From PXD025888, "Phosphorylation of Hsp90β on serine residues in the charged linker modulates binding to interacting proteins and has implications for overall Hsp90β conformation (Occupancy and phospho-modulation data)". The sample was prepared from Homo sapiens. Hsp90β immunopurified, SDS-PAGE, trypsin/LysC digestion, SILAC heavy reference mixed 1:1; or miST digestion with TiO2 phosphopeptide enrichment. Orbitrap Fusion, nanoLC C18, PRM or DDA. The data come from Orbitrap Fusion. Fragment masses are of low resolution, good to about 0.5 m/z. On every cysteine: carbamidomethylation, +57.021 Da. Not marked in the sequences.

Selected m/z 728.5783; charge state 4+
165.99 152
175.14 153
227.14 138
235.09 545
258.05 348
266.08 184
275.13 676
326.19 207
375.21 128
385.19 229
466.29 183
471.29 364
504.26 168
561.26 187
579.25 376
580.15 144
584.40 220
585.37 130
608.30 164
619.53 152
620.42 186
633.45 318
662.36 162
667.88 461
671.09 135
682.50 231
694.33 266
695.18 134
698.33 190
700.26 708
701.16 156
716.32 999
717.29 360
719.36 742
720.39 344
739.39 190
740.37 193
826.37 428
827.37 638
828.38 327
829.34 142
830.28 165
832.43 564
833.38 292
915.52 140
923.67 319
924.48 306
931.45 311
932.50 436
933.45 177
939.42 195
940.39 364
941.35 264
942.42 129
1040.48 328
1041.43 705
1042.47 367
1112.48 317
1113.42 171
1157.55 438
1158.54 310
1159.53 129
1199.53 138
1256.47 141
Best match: HHQTPDPHQEENHS(+79.97)PEVIGTWSLR
Assignment confidence: 0.98
PTMs: phosphorylation on S14
Formula: C122H180N39O43P
Intensity explained: 42%
Bond coverage: 11 of 23
Protein match: Hemogen (HEMGN, Q9BXL5)
Location: 12-35
Order taken from the database: Q3-T4, P5-D6, P7-S14, P15-E16, S22-L23
Ions assigned: {"y1": 175.14, "b2": 275.13, "y3": 375.21, "b3-H2O": 385.19, "y8 2+": 466.29, "b4": 504.26, "y4": 561.26, "y5": 662.36, "y12-H3PO4 2+": 682.50, "b6-H2O": 698.33, "y17 3+ or y18-H3PO4 3+": 700.26, "b6": 716.32, "b6 13C": 717.29, "y6": 719.36, "y6 13C": 720.39, "y13-H3PO4 2+": 739.39, "y7": 832.43, "y7 13C": 833.38, "y8": 931.45, "b17 2+": 1040.48, "y10": 1157.55, "y10 13C": 1158.54}